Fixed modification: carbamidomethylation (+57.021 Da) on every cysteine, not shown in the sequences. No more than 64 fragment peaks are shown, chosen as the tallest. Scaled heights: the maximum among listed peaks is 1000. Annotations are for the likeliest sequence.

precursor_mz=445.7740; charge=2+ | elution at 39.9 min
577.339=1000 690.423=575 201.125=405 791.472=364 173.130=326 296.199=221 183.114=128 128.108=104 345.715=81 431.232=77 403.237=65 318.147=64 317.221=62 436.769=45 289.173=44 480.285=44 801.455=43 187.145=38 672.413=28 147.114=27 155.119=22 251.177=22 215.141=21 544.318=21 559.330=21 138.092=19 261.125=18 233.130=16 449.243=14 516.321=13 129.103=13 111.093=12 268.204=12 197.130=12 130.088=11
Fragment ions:
y1+ +K 147.114
y3+ +GI 317.221
y4+ +Y 480.285
y5+ +P 577.339
y5++ 289.173
y6+ +I 690.423
y6++ 345.715
y7+ +T 791.472
b2+ +VT 201.125
y1-H2O+ 129.103
y1-NH3+ 130.088
b2-H2O+ 183.114
b3-H2O+ 296.199
a2+ 173.130
parent-H2O++ 436.769
int(TI-CO) 187.145
int(TI-H2O) 197.130
int(TI) 215.141
int(PY-CO) 233.130
int(PY) 261.125
int(PYG) 318.147
int(IPYG) 431.232
Proposed peptide: VTIPYGIK, 99%
Modifications: none
Elemental formula: C43H71N9O11
Theoretical neutral mass: 889.5273 Da
Precursor error: +6.9 ppm
Matched intensity: 90%
Backbone bonds with an ion: 6 of 7
Order not shown by the fragments: G6-I7

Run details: Sample: Homo sapiens. The proteins were cleaved with trypsin. Fragmented using HCD.